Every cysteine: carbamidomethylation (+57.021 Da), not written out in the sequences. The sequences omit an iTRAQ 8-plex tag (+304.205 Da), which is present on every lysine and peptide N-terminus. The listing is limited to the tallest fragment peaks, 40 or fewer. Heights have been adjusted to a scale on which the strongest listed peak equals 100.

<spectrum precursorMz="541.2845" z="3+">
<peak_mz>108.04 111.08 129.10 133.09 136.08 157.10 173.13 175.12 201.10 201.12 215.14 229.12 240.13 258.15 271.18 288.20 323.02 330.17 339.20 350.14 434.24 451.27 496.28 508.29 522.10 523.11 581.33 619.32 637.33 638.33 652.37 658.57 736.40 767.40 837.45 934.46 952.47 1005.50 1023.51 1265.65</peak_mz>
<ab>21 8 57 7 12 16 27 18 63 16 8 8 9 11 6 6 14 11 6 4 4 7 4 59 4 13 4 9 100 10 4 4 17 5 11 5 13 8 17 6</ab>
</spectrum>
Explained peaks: y4 (637.33), y1 (175.12), y5 (736.40), y1-18 (157.10), imm Y (136.08), y7(3+) (330.17), y4 iso1 (638.33), y4-18 (619.32), y3 (451.27), y2 (288.20), y2-17 (271.18), y3-17 (434.24), y9(2+) (581.33)
Matches:
#1 RSSHNVWYP[Oxidation]R (prob. 99%)
Modified residues: oxidation on P9
Formula: C65[13C]7H108N23[15N]O19
Calculated monoisotopic mass: 1620.8428 Da
Precursor error: -6.8 ppm
Intensity explained: 35%
Bond coverage: 7 of 9
Order taken from the database: H4-N5

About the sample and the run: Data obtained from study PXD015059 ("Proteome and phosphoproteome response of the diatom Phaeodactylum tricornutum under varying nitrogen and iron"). The material is from Phaeodactylum tricornutum. The sample: material: cells; fraction: fraction 2. Analysis was carried out on LTQ Orbitrap Velos. Fragment tolerance: 0.5 m/z.